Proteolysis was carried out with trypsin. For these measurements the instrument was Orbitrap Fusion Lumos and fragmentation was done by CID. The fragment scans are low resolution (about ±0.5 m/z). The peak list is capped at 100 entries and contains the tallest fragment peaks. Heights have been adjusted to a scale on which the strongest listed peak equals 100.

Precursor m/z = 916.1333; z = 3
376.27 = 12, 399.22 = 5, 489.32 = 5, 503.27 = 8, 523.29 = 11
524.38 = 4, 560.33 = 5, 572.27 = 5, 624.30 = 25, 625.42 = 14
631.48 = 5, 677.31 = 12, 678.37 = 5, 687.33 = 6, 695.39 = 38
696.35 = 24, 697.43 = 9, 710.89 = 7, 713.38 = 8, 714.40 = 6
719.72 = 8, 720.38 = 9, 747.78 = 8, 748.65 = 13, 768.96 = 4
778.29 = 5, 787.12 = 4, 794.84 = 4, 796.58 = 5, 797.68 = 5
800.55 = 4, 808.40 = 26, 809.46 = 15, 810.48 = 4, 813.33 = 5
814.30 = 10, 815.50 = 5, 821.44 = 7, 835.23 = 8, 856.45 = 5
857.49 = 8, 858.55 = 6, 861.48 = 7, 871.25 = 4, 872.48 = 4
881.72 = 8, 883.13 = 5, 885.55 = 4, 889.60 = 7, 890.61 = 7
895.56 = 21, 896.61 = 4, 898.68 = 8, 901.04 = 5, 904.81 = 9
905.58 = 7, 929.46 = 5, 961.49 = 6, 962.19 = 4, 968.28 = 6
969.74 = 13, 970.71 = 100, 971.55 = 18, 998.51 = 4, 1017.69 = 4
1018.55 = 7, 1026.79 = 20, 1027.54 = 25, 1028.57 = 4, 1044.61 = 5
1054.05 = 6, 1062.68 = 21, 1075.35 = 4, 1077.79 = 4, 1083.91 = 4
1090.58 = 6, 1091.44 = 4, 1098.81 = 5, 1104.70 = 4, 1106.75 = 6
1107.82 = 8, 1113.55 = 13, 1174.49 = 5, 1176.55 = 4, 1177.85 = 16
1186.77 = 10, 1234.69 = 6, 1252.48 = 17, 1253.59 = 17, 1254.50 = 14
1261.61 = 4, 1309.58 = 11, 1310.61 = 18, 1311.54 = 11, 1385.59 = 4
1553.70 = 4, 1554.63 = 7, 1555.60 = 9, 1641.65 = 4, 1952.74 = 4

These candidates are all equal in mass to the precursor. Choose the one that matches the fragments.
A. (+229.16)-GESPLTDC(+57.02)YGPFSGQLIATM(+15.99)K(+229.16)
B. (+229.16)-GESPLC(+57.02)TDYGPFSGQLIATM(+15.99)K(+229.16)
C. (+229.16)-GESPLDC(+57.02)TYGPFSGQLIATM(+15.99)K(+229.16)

Choice A, (+229.16)-GESPLTDC(+57.02)YGPFSGQLIATM(+15.99)K(+229.16). Matched b and y ions stand at 16 for A, 14 for B and 14 for C.

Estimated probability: 99%
Peak identities: y1 at 376.27, b3 at 503.27, y2 at 523.29, y2 iso1 at 524.38, a4 at 572.27, y3 at 624.30, y3 iso1 at 625.42, y4-H2O at 677.31, y4 at 695.39, b5 at 713.38, y5 at 808.40, y5 iso1 at 809.46, b6 at 814.30, b7 at 929.46, b16++ at 969.74, b17++ at 1026.79, y8 at 1106.75, y18-H2O++ at 1113.55, b9 at 1252.48, b9 iso1 at 1253.59, b10 at 1309.58, b12 at 1553.70